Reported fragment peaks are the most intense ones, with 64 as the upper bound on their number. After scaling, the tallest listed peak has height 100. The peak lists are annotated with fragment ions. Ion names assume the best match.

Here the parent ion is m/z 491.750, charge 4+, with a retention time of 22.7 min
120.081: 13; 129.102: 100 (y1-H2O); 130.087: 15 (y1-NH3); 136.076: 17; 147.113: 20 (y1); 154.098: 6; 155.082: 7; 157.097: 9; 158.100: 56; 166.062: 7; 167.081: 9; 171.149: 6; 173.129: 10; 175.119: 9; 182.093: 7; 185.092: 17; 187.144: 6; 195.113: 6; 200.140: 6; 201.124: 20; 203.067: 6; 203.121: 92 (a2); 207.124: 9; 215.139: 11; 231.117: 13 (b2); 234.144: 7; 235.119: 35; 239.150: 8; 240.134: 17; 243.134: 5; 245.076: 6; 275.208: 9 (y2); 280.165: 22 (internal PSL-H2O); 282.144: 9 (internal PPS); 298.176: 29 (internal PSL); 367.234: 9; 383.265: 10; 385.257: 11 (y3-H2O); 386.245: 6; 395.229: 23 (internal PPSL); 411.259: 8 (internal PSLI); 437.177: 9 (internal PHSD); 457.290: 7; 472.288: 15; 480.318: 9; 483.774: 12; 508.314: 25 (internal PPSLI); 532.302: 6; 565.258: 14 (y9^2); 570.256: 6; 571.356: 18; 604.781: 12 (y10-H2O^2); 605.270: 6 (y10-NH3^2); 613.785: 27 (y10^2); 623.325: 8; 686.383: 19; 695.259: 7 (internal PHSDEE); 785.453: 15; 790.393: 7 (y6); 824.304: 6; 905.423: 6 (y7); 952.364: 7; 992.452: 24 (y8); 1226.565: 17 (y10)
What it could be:
1. MVPPSLIPHSDEEEQKK, 0.99
PTMs: none
Formula: C85H138N22O29S
Cleavages seen: 8 of 16
Neutral mass: 1962.971 Da
Peptide ends: one end was not made by the enzyme
Residues the ladder does not order: M1-V2, P3-I7, E12-Q15

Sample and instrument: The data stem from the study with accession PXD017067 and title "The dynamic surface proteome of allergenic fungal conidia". Sample details: organism: Alternaria alternata; material: resting conidia. The enzyme used for digestion was trypsin. Analysis was carried out on Q Exactive.